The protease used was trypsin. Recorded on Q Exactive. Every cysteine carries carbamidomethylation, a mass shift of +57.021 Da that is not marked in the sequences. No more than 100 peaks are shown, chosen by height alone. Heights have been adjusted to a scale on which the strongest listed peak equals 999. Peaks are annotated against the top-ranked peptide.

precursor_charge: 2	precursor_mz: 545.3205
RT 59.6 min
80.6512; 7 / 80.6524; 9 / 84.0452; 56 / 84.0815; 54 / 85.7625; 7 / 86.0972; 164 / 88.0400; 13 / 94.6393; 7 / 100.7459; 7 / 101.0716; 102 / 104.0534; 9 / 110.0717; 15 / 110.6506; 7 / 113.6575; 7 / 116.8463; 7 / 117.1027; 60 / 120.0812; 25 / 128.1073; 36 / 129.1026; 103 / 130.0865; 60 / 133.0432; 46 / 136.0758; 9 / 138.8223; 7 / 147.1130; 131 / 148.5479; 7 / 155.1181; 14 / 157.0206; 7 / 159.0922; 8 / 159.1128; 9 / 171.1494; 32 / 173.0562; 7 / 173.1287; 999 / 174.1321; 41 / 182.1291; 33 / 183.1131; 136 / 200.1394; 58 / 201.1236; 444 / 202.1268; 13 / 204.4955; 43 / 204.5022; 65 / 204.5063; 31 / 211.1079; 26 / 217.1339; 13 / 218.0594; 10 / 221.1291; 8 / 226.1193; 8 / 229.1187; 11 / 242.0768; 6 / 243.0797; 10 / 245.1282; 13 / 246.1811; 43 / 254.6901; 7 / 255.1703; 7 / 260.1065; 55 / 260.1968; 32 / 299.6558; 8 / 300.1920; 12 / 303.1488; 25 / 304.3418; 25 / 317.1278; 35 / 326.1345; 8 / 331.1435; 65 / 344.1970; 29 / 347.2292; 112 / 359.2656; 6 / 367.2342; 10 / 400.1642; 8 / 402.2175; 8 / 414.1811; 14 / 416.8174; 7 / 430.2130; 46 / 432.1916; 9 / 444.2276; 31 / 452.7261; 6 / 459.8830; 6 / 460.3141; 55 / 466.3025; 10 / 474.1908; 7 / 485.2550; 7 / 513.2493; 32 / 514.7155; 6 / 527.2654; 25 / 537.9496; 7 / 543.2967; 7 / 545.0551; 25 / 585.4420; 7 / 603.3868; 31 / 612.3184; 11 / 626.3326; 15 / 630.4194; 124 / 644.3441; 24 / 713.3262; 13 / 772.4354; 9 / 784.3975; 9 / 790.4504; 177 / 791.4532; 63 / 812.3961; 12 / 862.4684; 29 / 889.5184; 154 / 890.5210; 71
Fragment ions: 147.11 y(1) +K, 246.18 y(2) +V, 347.23 y(3) +T, 460.31 y(4) +I, 630.42 y(6) +GI, 790.45 y(7) +C, 889.52 y(8) +V, 201.12 b(2) +TV, 300.19 b(3) +V, 129.10 y(1)-H2O, 130.09 y(1)-NH3, 772.44 y(7)-H2O, 183.11 b(2)-H2O, 612.32 b(6)-H2O, 173.13 a(2), 218.06 CG internal, 260.11 VC internal, 317.13 VCG internal, 331.14 CGI internal, 430.21 VCGI internal, 444.23 CGII internal, 84.08 imm K-NH3, 86.10 imm L/I, 133.04 imm C(cam), 174.13 a(2) isotope, 202.13 b(2) isotope, 791.45 y(7) isotope, 890.52 y(8) isotope
Peptide call: TVVCGIITVK
Reliability: very strong, 99%
Modified residues: only the fixed ones
Error: +0.1 ppm
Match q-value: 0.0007
Measured neutral mass: 1088.626 Da
Residues the ladder does not order: T1-V2, G5-I6